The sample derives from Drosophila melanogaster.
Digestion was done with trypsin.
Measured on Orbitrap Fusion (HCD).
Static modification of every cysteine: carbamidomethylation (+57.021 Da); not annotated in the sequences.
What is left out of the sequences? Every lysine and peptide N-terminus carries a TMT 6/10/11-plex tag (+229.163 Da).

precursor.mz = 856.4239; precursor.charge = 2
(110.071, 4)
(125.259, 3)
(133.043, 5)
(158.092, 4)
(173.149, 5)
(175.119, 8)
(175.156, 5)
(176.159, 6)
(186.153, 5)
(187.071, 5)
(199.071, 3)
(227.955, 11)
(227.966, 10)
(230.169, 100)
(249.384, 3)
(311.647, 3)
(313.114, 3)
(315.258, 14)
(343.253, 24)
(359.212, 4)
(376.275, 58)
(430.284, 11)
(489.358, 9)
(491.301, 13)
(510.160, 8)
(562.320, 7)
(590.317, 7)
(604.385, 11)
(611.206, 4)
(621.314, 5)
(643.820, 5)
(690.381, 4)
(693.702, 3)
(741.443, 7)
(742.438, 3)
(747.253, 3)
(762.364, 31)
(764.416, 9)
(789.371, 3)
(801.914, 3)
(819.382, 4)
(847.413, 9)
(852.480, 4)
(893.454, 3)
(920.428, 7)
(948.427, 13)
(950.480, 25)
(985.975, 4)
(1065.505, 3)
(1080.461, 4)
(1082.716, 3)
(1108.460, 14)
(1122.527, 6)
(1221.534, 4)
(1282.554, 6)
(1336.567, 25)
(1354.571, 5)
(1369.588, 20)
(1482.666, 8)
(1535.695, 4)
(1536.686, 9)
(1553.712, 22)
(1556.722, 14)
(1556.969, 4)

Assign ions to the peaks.
376.275: y1 | 491.301: y2 | 604.385: y3 | 764.416: y4 | 893.454: y5 | 950.480: y6 | 1065.505: y7 | 1122.527: y8 | 1282.554: y9 | 1369.588: y10 | 343.253: b1 | 430.284: b2 | 590.317: b3 | 762.364: b5 | 819.382: b6 | 948.427: b7 | 1108.460: b8 | 1221.534: b9 | 1336.567: b10 | 315.258: a1 | 562.320: a3 | 920.428: a7 | 1080.461: a8 | 847.413: precursor-H2O++ | 187.071: int(GE) | 133.043: immonium C(cam) | 230.169: cleaved tag

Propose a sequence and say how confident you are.
LSCGDGECLDK 99%

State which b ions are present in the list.
b1, b2, b3, b5, b6, b7, b8, b9 and b10.

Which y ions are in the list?
y1, y2, y3, y4, y5, y6, y7, y8, y9 and y10.